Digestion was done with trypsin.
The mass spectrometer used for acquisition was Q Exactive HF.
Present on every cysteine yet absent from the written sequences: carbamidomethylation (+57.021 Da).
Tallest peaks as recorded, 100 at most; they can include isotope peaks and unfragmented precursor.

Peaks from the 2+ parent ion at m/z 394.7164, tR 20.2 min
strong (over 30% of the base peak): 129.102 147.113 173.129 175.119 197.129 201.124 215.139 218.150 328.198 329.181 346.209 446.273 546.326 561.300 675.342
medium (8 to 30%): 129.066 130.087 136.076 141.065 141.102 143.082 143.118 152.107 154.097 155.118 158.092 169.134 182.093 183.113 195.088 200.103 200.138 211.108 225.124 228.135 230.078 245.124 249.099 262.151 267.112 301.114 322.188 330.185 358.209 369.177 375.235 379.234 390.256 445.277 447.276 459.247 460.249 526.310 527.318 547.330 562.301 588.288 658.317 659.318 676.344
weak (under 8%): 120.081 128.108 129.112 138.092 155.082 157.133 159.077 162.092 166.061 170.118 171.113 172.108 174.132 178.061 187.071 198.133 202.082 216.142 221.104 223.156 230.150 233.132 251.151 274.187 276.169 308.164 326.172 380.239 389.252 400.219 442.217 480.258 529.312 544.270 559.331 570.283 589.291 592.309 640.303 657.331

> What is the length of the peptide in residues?
7 amino acid residues.

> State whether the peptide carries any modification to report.
The answer is no.

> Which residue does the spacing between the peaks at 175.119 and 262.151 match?
The gap amounts to 87.032; the matching residue is serine (S) at residue mass 87.032.

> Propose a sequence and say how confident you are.
INDALSR
Estimated confidence: high, 99%

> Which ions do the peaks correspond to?
175.119 is y1, 262.151 is y2, 375.235 is y3, 446.273 is y4, 561.300 is y5, 675.342 is y6, 228.135 is b2, 158.092 is y1-NH3, 245.124 is y2-NH3, 358.209 is y3-NH3, 544.270 is y5-NH3, 657.331 is y6-H2O, 658.317 is y6-NH3, 211.108 is b2-NH3, 200.138 is a2, 301.114 is NDA internal, 129.112 is imm R, 447.276 is y4 iso1, 562.301 is y5 iso1, 659.318 is y6-NH3 iso1, 676.344 is y6 iso1

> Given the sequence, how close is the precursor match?
The calculated m/z comes out at 394.7167, for an error of -0.7 ppm.

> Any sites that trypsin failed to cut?
No missed cleavages.